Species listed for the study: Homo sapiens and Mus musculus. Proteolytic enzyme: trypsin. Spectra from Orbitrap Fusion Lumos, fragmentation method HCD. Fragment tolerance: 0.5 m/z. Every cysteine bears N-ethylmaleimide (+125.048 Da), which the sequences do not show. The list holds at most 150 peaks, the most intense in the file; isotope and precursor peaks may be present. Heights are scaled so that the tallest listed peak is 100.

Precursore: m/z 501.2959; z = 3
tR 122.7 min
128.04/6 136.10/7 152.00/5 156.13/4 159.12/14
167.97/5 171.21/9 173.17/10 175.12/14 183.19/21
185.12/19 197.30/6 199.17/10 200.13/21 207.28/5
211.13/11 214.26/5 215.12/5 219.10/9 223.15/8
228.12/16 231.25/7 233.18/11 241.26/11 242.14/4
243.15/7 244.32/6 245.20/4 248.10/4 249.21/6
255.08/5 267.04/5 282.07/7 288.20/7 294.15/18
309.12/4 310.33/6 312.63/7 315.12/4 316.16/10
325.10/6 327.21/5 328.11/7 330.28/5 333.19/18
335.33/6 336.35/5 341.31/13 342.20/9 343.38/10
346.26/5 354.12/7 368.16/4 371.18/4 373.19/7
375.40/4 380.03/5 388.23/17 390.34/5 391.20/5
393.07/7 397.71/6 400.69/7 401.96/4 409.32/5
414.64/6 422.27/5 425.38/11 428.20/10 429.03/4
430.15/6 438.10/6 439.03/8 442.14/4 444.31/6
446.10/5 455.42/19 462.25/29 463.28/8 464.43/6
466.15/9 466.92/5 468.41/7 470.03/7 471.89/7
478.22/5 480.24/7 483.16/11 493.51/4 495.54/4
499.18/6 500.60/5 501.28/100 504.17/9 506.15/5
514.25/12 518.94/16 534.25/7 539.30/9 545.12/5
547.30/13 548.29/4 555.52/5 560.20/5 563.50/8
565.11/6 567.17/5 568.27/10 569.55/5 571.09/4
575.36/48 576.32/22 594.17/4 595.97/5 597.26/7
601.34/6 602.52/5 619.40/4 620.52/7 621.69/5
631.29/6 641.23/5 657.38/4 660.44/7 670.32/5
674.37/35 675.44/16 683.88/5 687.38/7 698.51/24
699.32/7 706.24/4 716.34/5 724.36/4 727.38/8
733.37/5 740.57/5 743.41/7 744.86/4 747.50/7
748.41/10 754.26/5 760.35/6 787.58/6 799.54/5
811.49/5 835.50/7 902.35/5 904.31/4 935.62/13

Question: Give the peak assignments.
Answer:
175.12	y1
333.19	y3
462.25	y4
575.36	y5
674.37	y6
228.12	b2
568.27	b5
200.13	a2
455.42	b8-H2O++ or b4
463.28	y4 M+1
576.32	y5 M+1
675.44	y6 M+1

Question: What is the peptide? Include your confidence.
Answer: NLNLIFIVLETGR
Confidence: 0.99

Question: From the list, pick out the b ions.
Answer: b2 and b5.

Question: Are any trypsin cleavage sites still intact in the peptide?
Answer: Missed cleavages: none.

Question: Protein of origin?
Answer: SOSS complex subunit B1 (NABP2, Q9BQ15, Homo sapiens), residues 16 to 28; the same sequence is also encoded elsewhere (other genes: 1).